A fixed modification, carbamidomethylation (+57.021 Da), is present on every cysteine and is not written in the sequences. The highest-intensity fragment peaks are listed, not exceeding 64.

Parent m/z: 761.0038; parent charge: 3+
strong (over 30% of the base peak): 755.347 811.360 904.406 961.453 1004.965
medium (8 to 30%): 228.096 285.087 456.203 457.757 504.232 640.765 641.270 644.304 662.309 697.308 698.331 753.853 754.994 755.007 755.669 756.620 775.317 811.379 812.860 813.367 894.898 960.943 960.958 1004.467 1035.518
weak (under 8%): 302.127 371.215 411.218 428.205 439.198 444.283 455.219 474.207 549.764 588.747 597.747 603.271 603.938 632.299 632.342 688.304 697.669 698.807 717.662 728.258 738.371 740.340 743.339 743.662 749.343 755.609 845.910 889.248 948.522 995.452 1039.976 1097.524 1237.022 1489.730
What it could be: {"DGTSLWDLLSSCHFTEEQR": "90%"}
Calculated mass: 2280.0117 Da | Mass error: -9.7 ppm | Share of listed intensity explained: 48% | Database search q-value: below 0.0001 | Neutral mass: 2279.990 Da
Identified fragments: 904.41 y14++, 811.36 y13++, 1004.97 y16++ iso1, 755.35 prec-NH3+++, 1004.47 y16++, 697.31 y11++, 753.85 y12++, 960.94 y15++, 775.32 b7, 755.01 prec-H2O+++, 640.77 y10++, 456.20 b5-H2O, 644.30 y5-H2O, 662.31 y5, 588.75 y9-NH3++, 688.30 y11-H2O++, 995.45 y16-H2O++

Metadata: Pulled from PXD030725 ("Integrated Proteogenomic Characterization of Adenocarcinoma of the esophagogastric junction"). Sample source (organism): Homo sapiens. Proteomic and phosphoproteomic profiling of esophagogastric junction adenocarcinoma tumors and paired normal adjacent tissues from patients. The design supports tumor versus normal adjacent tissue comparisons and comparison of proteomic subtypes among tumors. Sample conditions: material: esophagogastric junction tissue. Proteins were subjected to digestion with trypsin. Analysis was carried out on autoflex.